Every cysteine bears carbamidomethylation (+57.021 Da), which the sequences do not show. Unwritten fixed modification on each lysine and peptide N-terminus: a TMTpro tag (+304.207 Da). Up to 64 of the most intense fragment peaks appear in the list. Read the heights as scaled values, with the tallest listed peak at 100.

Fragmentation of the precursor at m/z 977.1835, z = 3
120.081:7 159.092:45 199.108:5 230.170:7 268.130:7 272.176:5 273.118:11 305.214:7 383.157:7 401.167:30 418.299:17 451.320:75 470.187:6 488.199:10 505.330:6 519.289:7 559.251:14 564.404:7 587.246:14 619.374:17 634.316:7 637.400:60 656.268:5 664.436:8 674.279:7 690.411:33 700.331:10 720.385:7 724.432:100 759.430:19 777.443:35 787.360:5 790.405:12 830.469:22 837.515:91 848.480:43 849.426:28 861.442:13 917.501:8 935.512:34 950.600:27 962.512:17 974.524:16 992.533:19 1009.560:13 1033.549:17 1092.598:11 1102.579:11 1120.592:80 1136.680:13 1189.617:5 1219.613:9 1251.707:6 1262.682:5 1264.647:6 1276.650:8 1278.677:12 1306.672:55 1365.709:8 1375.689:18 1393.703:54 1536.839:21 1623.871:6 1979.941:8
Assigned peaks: 451.320 (y1 +K) | 637.400 (y2 +W) | 724.432 (y3 +S) | 837.515 (y4 +L) | 950.600 (y5 +I) | 1136.680 (y6 +W) | 1251.707 (y7 +D) | 1536.839 (y10 +PTS) | 1623.871 (y11 +S) | 418.299 (b1 +L) | 505.330 (b2 +S) | 619.374 (b3 +N) | 690.411 (b4 +A) | 777.443 (b5 +S) | 848.480 (b6 +A) | 935.512 (b7 +S) | 992.533 (b8 +G) | 1120.592 (b9 +Q) | 1306.672 (b10 +W) | 1393.703 (b11 +S) | 1979.941 (b16) | 759.430 (b5-H2O) | 830.469 (b6-H2O) | 917.501 (b7-H2O) | 974.524 (b8-H2O) | 1102.579 (b9-H2O) | 1375.689 (b11-H2O) | 1092.598 (a9) | 1278.677 (a10) | 1365.709 (a11) | 199.108 (int. PT) | 273.118 (int. SNA) | 401.167 (int. PTSD) | 587.246 (int. PTSDW) | 700.331 (int. PTSDWI) | 159.092 (immonium W) | 305.214 (tag ion)
Proposed sequence: LSNASASGQWSPTSDWILSWK 0.99
Modified residues: only the fixed ones
Chemical formula: C121[13C]14H203N29[15N]4O39
Precursor error: +0.7 ppm
Matched intensity: 81%
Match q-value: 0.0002
Species: Rattus norvegicus
Measured neutral mass: 2928.529 Da

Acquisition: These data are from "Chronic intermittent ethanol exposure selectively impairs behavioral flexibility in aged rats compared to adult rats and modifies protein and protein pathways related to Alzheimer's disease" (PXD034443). The sample is from Rattus norvegicus. Sample details: material: hippocampus; time: young adult (8 weeks old at start); tmt mix: ethanol gavage and water gavage rats; fraction: 16. The enzyme used for digestion was trypsin. Recorded on Q Exactive HF.